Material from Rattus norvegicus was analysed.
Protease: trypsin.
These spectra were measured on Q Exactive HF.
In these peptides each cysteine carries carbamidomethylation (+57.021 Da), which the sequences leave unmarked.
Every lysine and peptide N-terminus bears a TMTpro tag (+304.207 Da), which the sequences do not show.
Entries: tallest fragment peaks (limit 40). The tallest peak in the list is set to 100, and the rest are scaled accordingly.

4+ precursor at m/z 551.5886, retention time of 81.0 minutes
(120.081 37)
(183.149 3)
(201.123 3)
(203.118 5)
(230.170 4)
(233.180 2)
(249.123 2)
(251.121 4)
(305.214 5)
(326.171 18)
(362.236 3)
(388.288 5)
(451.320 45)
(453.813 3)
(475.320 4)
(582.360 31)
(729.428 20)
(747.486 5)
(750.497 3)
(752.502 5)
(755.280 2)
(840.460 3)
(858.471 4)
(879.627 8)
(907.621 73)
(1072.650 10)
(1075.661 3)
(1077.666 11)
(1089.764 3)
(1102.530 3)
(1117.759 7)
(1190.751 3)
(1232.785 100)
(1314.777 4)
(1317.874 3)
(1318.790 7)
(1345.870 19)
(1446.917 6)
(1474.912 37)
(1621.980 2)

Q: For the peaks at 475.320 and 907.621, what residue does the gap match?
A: A gap of 432.301 fits lysine (K) with a TMTpro tag, residue mass 432.302.

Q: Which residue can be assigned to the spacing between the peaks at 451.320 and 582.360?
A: The step is 131.040; methionine (M) has residue mass 131.040 and matches it.

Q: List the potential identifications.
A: GLKPLDIEFMK (prob. 99%)

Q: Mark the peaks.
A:
m/z 120.081: imm. F
m/z 305.214: cleaved tag
m/z 326.171: internal-PLD
m/z 362.236: b1
m/z 451.320: y1
m/z 475.320: b2
m/z 582.360: y2
m/z 729.428: y3
m/z 840.460: y4-H2O
m/z 858.471: y4
m/z 879.627: a3
m/z 907.621: b3
m/z 1089.764: a5
m/z 1117.759: b5
m/z 1232.785: b6
m/z 1317.874: a7
m/z 1345.870: b7
m/z 1446.917: a8
m/z 1474.912: b8
m/z 1621.980: b9

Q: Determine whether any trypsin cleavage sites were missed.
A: None were missed.

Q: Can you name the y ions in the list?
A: y1, y2, y3 and y4.

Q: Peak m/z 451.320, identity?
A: The m/z 451.320 peak is y1, meaning the last residue (K), charge 1+.